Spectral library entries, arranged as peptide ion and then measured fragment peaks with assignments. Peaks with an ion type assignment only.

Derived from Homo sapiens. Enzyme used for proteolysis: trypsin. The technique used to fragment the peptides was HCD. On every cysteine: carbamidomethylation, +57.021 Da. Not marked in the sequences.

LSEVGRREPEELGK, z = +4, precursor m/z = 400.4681
129.102;447 [y1-H2O+],
130.086;134 [y1-NH3+],
147.113;140 [y1+],
173.128;82 [a2+],
183.113;154 [b2-H2O+],
186.124;56 [y2-H2O+],
187.107;11 [y2-NH3+],
201.123;85 [b2+],
204.134;57 [y2+],
316.151;11 [int(SEV)],
317.219;127 [y3+],
423.901;52 [y11+++],
466.916;197 [y12+++],
495.927;999 [y13+++],
577.298;28 [b10++],
626.830;30 [y11-NH3++],
641.822;73 [b11++],
672.355;75 [y6+]
Assignment confidence: near certain